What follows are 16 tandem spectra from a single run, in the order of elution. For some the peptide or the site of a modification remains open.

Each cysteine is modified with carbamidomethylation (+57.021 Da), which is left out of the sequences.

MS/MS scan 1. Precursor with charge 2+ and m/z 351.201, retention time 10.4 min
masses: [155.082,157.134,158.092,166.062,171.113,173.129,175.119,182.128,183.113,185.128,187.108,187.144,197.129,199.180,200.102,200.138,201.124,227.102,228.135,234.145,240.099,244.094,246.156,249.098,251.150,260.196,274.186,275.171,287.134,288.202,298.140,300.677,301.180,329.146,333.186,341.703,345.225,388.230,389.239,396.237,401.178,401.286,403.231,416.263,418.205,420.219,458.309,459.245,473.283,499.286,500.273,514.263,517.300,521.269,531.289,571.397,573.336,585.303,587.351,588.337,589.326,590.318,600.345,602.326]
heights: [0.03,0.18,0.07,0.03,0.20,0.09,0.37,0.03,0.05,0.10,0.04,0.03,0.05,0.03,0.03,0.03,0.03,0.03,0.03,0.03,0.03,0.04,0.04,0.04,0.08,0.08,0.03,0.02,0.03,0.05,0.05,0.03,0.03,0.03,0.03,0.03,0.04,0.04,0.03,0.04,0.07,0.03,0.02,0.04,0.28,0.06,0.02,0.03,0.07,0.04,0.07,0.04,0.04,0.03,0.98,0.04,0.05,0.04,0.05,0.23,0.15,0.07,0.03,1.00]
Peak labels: y1 +R at 175.12 | y2 +L at 288.20 | y3 +G at 345.23 | y4 +A at 416.26 | y5 +D at 531.29 | y6 +A at 602.33 | b2 +VA at 171.11 | y1-NH3 at 158.09 | y5-NH3 at 514.26 | y6-NH3 at 585.30 | DAG internal at 244.09
Possible sequences:
- VADAGLR 0.95
Calculated mass: 700.3868 Da

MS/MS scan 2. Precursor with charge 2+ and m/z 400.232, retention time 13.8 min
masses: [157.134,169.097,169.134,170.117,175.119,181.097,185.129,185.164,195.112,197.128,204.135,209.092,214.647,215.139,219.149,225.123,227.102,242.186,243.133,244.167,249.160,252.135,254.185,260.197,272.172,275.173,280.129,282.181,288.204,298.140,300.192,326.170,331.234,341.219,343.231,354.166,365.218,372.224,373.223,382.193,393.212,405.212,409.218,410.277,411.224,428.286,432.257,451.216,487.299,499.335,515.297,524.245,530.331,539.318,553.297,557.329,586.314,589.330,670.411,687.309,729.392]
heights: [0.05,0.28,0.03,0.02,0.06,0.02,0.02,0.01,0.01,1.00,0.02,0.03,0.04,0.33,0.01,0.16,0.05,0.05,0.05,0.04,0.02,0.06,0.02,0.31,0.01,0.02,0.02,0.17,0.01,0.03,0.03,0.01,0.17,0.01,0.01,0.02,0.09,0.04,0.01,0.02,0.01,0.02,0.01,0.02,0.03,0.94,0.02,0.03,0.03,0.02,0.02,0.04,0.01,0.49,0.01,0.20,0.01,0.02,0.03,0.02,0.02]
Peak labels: y2 +LK at 260.20 | y3 +A at 331.23 | y4 +P at 428.29 | y4(2+) at 214.65 | y5 +E at 557.33 | y6 +I at 670.41 | b2 +EI at 243.13 | y2-H2O at 242.19 | y4-H2O at 410.28 | y5-H2O at 539.32 | b2-H2O at 225.12 | b3-H2O at 354.17 | b4-H2O at 451.22 | a2 at 215.14 | AL-CO internal at 157.13 | PA internal at 169.10 | AL internal at 185.13 | EP-H2O internal at 209.09 | EP internal at 227.10 | EPA-H2O internal at 280.13 | PAL internal at 282.18 | EPA internal at 298.14 | IEPA internal at 411.22
Possible sequences:
- EIEPALK 0.90
Calculated mass: 798.4487 Da

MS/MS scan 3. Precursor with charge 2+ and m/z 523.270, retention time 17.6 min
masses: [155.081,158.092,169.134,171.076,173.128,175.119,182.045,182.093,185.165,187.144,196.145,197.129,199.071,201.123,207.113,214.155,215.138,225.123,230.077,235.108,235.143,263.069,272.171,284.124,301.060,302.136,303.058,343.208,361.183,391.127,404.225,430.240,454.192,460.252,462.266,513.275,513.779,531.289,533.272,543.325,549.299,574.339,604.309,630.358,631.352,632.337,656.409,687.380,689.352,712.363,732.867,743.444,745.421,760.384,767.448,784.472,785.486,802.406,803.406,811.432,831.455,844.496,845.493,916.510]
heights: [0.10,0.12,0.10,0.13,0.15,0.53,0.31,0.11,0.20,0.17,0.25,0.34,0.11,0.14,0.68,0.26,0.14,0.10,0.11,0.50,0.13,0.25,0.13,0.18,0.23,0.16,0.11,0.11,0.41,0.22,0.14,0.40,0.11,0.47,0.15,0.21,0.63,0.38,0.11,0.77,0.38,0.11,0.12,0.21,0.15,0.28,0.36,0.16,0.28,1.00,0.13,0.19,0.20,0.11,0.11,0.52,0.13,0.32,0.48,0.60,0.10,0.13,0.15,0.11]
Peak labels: y1 +R at 175.12 | y4 +SSL at 462.27 | y5 +S at 549.30 | y6 +Y at 712.36 | y7 +V at 811.43 | b2 +AY at 235.11 | y1-NH3 at 158.09 | y5-H2O at 531.29 | a2 at 207.11
Possible sequences:
- AYVYSSSLR 0.90
Calculated mass: 1044.5240 Da
Likely co-fragmented peptide: QLDNIVGER, charge 2, m/z 522.28; its peaks: y3 at 361.18 | y4 at 460.25 | y6 at 687.38 | y7 at 802.41

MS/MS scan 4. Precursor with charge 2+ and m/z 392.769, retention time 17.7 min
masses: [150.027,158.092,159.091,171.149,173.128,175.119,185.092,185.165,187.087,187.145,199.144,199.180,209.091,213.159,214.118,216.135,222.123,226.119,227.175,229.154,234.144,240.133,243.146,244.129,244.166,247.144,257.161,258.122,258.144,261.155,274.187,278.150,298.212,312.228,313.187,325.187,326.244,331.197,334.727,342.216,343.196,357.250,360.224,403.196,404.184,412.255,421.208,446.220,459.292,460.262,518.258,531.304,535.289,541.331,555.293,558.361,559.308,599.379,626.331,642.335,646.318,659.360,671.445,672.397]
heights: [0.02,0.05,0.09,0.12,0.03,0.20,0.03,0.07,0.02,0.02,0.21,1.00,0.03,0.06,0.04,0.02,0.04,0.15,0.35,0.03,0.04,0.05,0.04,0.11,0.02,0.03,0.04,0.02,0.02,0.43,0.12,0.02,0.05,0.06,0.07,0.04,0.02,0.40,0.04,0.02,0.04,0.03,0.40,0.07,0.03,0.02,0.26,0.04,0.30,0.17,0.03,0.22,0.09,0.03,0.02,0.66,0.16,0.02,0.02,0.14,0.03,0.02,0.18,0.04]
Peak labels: y2 +NK at 261.16 | y3 +V at 360.22 | y4 +V at 459.29 | y5 +V at 558.36 | y6 +L at 671.45 | b2 +LL at 227.18 | b3 +V at 326.24 | y2-H2O at 243.15 | y2-NH3 at 244.13 | y3-H2O at 342.22 | y3-NH3 at 343.20 | y5-NH3 at 541.33 | a2 at 199.18 | VV-CO internal at 171.15 | LV-CO internal at 185.17 | VV internal at 199.14 | LV internal at 213.16 | VN internal at 214.12 | VVV internal at 298.21 | LVV internal at 312.23 | VVN internal at 313.19 | VVVN internal at 412.26
Possible sequences:
- LLVVVNK 0.85
Calculated mass: 783.5218 Da

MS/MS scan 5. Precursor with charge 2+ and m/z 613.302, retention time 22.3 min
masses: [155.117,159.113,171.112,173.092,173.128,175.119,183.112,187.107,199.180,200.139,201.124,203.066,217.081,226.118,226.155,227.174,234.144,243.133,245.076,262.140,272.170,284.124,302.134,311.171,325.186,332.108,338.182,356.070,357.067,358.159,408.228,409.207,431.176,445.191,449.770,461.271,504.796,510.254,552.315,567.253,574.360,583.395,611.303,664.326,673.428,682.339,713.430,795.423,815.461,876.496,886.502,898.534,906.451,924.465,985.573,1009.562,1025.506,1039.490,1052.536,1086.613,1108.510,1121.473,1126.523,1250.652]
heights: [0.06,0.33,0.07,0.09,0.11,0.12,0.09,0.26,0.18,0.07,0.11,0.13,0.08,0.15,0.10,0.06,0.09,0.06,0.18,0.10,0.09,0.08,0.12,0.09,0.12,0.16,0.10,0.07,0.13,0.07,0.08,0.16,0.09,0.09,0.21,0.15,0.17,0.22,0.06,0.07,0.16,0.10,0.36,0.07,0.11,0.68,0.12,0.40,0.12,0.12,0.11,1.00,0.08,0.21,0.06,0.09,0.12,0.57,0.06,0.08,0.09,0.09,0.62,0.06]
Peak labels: y2 +DK at 262.14 | y3 +F at 409.21 | y4 +T at 510.25 | y5 +T at 611.30 | y6 +A at 682.34 | y7 +L at 795.42 | y8 +E at 924.47 | y9 +D at 1039.49 | y10 +S at 1126.52 | b2 +VS at 187.11 | b3 +D at 302.13 | b4 +E at 431.18 | y6-H2O at 664.33 | y8-H2O at 906.45 | y10-H2O at 1108.51 | b3-H2O at 284.12 | a2 at 159.11 | AT internal at 173.09 | SD internal at 203.07 | DE-CO internal at 217.08 | EL internal at 243.13 | DE internal at 245.08 | SDE internal at 332.11 | DEL internal at 358.16 | SDEL internal at 445.19
Possible sequences:
- VSDELATTFDK 0.99
Calculated mass: 1224.5874 Da

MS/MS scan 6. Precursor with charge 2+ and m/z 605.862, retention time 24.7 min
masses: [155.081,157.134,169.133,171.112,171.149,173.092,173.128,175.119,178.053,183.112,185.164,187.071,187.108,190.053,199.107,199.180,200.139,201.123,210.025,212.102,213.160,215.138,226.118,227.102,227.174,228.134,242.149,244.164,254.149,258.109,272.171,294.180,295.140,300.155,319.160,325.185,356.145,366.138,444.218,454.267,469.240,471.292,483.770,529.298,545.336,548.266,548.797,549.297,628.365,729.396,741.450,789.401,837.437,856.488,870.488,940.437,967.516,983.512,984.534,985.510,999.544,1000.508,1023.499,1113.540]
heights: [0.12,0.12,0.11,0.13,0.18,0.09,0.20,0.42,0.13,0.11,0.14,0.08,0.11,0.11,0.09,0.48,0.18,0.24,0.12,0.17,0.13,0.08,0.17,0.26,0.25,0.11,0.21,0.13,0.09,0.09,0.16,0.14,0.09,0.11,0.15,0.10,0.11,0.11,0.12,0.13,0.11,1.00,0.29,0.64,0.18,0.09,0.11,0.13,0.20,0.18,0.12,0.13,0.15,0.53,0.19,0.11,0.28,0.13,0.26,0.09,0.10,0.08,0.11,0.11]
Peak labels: y4 at 471.29 | y9 at 856.49 | y10 +Q at 984.53 | b2 +IL at 227.17 | y4-NH3 at 454.27 | y10-NH3 at 967.52 | y10-H2O(2+) at 483.77 | a2 at 199.18 | IPN internal at 325.19
Possible sequences:
- ILQGGTGIPNLK 0.30
- LLQGGTGIPNLK 0.30

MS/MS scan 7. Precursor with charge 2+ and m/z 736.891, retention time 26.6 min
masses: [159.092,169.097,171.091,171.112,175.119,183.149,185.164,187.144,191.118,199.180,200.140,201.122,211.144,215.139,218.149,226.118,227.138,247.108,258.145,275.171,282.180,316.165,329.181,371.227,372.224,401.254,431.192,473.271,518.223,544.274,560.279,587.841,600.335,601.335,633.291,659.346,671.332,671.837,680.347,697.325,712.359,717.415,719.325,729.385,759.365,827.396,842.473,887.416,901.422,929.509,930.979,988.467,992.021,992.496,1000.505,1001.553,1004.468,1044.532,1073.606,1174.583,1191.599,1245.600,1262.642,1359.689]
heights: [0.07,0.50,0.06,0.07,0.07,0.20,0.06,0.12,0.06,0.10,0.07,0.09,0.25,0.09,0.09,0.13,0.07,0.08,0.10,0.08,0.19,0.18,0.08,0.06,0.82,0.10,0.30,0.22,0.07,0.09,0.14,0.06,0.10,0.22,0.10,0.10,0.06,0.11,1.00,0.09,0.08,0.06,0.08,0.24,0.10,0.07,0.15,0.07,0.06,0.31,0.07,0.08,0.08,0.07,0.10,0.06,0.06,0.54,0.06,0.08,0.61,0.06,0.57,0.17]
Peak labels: -
Possible sequences: unknown

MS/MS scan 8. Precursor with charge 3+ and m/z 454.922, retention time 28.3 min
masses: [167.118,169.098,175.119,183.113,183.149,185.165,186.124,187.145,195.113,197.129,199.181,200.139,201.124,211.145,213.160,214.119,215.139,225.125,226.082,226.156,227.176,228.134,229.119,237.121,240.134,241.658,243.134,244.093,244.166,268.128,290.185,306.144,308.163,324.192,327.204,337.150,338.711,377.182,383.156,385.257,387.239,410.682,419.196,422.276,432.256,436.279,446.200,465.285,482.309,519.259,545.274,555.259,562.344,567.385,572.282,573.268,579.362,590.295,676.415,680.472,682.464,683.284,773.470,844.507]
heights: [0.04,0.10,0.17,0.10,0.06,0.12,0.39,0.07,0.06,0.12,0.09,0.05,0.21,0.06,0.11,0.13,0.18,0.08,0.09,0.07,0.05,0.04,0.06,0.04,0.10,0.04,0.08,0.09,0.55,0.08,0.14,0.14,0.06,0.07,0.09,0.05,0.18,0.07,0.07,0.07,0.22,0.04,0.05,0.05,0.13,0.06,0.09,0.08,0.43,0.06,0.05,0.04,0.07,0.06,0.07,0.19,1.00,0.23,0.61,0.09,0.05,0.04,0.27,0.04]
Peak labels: y1 +R at 175.12 | y3 +LP at 385.26 | y4 +P at 482.31 | y4(2+) at 241.66 | y6 +KY at 773.47 | y6(2+) at 387.24 | b2 +VT at 201.12 | b5 +M[+15.9949]KN at 590.30 | y4-NH3 at 465.29 | b2-H2O at 183.11 | b5-H2O at 572.28 | b5-NH3 at 573.27
Possible sequences:
- VTM[+15.9949]KNKYPLPR 0.50

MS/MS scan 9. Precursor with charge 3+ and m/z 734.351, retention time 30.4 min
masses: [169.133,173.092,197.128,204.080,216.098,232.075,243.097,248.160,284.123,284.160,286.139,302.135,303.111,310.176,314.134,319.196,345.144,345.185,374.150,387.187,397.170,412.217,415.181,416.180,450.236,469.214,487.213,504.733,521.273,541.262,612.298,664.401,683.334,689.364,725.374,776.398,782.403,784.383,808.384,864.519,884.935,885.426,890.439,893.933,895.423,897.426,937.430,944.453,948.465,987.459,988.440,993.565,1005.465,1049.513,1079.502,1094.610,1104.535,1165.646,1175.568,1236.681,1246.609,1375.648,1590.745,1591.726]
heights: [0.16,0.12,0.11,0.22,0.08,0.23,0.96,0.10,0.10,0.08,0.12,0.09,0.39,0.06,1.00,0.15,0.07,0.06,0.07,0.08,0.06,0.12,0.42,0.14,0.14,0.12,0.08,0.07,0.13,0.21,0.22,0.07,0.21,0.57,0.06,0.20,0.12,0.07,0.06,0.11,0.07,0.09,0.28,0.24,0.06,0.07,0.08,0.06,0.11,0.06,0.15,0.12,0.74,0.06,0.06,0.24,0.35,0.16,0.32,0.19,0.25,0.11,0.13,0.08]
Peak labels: -
Possible sequences: none found

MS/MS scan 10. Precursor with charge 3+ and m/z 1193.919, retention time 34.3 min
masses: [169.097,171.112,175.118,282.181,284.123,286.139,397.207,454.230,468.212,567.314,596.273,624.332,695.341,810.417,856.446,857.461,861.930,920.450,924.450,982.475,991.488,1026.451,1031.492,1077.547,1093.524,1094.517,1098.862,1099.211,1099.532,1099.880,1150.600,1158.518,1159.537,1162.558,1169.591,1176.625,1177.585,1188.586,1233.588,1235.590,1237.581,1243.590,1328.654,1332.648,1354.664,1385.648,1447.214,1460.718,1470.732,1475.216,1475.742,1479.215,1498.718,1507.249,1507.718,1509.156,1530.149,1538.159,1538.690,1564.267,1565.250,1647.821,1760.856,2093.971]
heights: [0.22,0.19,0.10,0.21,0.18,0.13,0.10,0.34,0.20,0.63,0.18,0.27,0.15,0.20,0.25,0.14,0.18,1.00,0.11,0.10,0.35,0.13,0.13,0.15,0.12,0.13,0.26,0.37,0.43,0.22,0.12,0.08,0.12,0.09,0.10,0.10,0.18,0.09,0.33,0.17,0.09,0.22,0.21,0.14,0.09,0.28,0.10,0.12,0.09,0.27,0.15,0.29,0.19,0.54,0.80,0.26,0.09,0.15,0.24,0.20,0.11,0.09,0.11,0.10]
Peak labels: y4 at 468.21 | y5 +Q at 596.27 | y6 +V at 695.34 | y8 +PQ at 920.45 | y9 +A at 991.49 | y11 +NQ at 1233.59 | y12 +V at 1332.65 | y13 +Q at 1460.72 | y19(2+) at 1094.52 | y22(2+) +VAQ at 1243.59 | y24(2+) +GI at 1328.65 | y25(2+) +N at 1385.65 | y27(2+) +GW at 1507.25 | y30(2+) +PAL at 1647.82 | b2 +GL at 171.11 | b3 +D at 286.14 | b5 +PA at 454.23 | b6 +L at 567.31 | b7 +G at 624.33 | b8 +W at 810.42 | b9 +N at 924.45 | y8-CH4SO at 856.45 | y11-CH4SO at 1169.59 | y27-CH4SO(2+) at 1475.22 | y27-NH3(2+) at 1498.72 | b11-NH3 at 1077.55 | b12-NH3 at 1176.63 | PA internal at 169.10 | PAL internal at 282.18 | DPA internal at 284.12 | LDPA internal at 397.21
Possible sequences:
- GLDPALGWNGIVAQQHYGNQQVNQAPQVQSM[+15.9949]SK 0.99
Calculated mass: 3578.7325 Da

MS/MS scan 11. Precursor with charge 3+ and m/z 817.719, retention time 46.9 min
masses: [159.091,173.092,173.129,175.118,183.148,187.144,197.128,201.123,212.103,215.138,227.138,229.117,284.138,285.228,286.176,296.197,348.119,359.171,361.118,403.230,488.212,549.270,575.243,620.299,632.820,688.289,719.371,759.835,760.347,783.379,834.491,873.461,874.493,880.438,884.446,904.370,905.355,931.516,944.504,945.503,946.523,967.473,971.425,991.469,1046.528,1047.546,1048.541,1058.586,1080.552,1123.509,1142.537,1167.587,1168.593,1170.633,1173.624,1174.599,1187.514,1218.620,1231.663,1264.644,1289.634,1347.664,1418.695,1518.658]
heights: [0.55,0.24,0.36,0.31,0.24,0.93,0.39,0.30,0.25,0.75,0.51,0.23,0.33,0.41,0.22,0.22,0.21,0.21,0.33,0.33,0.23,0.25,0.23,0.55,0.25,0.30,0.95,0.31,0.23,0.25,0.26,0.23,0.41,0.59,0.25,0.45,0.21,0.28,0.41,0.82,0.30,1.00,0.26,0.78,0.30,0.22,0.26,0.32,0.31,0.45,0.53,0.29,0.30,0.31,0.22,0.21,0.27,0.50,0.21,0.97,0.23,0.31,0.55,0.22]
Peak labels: y3(2+) +FVK at 197.13 | y8 at 880.44 | y9 +S at 967.47 | y10 +L at 1080.55 | y11 +S at 1167.59 | y12 +P at 1264.64 | y12(2+) at 632.82 | b5 at 575.24 | b8 +EEA at 904.37 | b10 +PW at 1187.51 | PNF internal at 359.17 | PNFE internal at 488.21 | PNFEEA internal at 688.29 | W immonium at 159.09 | y11 iso1 at 1168.59
Possible sequences:
- TDPNFEEAPWPSLSSDAVDFVK 0.90
Calculated mass: 2450.1278 Da
Likely co-fragmented peptide: TIAECLADELINAAK, charge 2, m/z 816.42; its peaks: b2 at 215.14 | b3 at 286.18 | y4 at 403.23 | y8 at 873.46 | y9 at 944.50

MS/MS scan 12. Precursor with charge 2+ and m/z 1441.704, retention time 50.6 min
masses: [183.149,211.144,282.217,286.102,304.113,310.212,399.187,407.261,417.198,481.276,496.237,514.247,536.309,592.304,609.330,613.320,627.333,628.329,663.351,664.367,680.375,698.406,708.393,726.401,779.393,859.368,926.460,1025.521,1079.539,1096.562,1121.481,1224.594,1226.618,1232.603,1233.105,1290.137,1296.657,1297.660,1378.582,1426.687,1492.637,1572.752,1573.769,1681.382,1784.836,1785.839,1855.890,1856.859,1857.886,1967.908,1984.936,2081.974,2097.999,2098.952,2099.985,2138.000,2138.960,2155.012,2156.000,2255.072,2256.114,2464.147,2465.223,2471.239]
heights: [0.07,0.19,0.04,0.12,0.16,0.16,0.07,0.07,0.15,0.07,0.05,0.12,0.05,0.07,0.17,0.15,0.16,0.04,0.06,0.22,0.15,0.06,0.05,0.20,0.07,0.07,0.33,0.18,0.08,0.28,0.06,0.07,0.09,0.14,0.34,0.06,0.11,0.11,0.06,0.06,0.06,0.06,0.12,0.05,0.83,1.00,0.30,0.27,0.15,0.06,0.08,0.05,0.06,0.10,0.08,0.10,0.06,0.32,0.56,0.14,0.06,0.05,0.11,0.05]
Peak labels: -
Possible sequences: unidentified

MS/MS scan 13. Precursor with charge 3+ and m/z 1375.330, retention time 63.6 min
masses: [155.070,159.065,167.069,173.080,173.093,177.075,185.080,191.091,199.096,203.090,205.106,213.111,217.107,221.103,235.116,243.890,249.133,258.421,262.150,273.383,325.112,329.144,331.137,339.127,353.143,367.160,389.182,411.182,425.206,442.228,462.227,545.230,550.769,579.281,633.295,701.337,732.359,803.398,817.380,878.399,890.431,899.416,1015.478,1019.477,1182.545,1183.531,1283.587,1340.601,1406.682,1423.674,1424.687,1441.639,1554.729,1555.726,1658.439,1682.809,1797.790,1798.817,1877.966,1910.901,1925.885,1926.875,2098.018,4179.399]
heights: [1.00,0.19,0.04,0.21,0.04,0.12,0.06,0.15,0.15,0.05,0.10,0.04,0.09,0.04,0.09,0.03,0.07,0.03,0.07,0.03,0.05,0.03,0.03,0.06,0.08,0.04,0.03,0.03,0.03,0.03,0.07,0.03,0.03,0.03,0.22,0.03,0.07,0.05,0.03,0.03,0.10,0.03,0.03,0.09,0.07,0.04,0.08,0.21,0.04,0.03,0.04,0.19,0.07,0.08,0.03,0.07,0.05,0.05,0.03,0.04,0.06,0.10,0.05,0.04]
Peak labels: -
Possible sequences: no peptide assigned

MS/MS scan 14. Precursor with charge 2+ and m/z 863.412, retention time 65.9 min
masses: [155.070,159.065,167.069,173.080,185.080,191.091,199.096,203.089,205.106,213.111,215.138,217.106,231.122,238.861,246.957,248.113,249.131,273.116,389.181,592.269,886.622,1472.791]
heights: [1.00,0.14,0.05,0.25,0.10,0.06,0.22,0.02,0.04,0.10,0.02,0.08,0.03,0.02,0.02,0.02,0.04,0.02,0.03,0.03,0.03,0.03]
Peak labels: -
Possible sequences: not identified

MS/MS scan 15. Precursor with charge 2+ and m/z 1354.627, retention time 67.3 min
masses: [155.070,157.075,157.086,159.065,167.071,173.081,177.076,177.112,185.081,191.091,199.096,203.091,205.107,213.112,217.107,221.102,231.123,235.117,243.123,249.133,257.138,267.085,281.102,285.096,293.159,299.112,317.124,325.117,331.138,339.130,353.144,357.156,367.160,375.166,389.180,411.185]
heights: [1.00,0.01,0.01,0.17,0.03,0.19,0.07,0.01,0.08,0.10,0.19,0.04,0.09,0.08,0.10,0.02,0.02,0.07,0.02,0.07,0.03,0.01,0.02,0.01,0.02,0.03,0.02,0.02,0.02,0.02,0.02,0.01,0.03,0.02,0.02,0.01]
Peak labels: -
Possible sequences: no reliable match

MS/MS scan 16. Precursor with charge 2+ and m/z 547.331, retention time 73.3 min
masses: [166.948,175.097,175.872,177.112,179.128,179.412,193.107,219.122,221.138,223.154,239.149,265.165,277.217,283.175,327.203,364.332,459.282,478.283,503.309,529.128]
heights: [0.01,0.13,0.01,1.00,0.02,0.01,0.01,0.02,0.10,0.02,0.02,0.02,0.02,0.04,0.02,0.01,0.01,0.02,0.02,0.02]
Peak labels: -
Possible sequences: none found

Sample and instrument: The sample was prepared from Nicotiana benthamiana. The study asks how TOR kinase regulates the chloroplast ppGpp synthase RSH3. Proteomic runs in Nicotiana benthamiana leaves test proximity labelling of proteins by TurboID-LST8 against a TurboID-YFP control (with or without co-expressed RSH3-GFP, 30 min or 2 h biotin). They also map phosphosites on immunoprecipitated RSH3 N-terminal region-GFP after TOR inhibition with AZD-8055 or a mock control. Experimental condition: material: leaf; treatment: biotin labelling; extract: streptavidin enrichment of biotinylated proteins. The protease here was trypsin. Note that the data were acquired on Q Exactive with HCD fragmentation.